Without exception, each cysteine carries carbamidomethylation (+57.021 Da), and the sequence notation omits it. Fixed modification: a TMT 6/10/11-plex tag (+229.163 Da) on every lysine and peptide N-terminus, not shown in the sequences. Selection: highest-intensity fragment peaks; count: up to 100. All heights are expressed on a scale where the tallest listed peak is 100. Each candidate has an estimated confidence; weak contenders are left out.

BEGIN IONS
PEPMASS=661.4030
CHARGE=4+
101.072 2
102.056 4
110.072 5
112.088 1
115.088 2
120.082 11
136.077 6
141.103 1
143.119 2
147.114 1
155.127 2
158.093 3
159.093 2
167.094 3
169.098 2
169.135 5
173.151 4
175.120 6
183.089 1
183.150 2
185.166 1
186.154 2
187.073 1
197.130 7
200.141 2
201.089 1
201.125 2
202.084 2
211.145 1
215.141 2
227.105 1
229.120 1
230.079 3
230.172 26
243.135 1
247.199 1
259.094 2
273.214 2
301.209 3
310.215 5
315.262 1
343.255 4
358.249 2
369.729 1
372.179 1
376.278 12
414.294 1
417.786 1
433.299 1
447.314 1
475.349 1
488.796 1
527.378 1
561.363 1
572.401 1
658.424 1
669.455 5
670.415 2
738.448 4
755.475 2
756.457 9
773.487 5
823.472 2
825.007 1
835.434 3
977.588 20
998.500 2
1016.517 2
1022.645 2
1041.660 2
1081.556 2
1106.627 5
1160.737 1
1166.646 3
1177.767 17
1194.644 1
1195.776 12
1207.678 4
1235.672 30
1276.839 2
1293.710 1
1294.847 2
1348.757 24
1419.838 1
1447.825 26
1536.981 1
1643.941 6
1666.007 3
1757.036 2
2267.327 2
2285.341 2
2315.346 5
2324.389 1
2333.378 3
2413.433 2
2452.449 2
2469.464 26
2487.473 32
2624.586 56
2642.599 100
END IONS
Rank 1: AGKFDEEIVPVLIP[+15.9949]QRK 0.65
Marked peaks: 376.278 is y1 | 773.487 is y4 | 1195.776 is y8 | 1294.847 is y9 | 1536.981 is y11 | 1666.007 is y12 | 301.209 is b1 | 358.249 is b3++ | 977.588 is b5 | 1106.627 is b6 | 1235.672 is b7 | 1348.757 is b8 | 1447.825 is b9 | 1643.941 is b11 | 1757.036 is b12 | 2267.327 is b16 | 755.475 is y4-H2O | 825.007 is y12-NH3++ | 2324.389 is y16-H2O | 273.214 is a1 | 1207.678 is a7 | 1419.838 is a9 | 2642.599 is precursor | 310.215 is internal-IVP | 372.179 is internal-EEI | 101.072 is immonium Q | 102.056 is immonium E | 112.088 is immonium R-NH3 | 120.082 is immonium F | 230.172 is whole tag

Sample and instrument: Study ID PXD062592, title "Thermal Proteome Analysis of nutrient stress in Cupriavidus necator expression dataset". The sample analysed here came from Cupriavidus necator H16. Conditions of this sample: strain: H16; material: cells. The peptides result from digestion with trypsin. Instrument of acquisition: Q Exactive. The peak lists were processed by MaxQuant, which moves fragments of known charge to their 1+ m/z.